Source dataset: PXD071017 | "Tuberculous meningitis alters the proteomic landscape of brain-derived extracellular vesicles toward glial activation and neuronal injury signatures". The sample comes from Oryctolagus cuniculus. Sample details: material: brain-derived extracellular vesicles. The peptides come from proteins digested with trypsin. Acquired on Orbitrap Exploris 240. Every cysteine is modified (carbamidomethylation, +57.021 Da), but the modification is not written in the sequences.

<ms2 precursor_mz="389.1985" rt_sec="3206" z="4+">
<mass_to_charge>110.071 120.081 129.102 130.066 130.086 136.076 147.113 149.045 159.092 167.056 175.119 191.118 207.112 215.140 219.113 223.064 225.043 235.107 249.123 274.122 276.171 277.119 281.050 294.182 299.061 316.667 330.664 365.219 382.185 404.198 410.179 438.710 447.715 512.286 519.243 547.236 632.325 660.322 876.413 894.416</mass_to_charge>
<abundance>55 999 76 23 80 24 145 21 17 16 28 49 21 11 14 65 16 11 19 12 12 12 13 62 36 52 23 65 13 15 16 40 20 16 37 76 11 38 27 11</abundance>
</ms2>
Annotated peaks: 110.071 H immonium; 120.081 F immonium; 129.102 y1-H2O; 130.086 y1-NH3; 147.113 y1; 191.118 FA-CO internal; 207.112 FS-CO internal; 219.113 FA internal; 235.107 FS internal; 274.122 b5++; 276.171 y2-H2O; 294.182 y2; 330.664 b6++; 365.219 y3; 382.185 a4; 404.198 b7++; 410.179 b4; 438.710 b8-H2O++; 447.715 b8++; 512.286 y4; 519.243 a5; 547.236 b5; 632.325 y10-NH3++; 660.322 b6; 876.413 b8-H2O; 894.416 b8
Proposed sequence: SGQHHIFSFFAFK via the M+1 peak
Confidence in the match: high, 90%
Explained intensity: 85%
Bonds covered: 9 of 12
Observed mass: 1552.765 Da (M+1 peak)
Residues the ladder does not order: S1-H4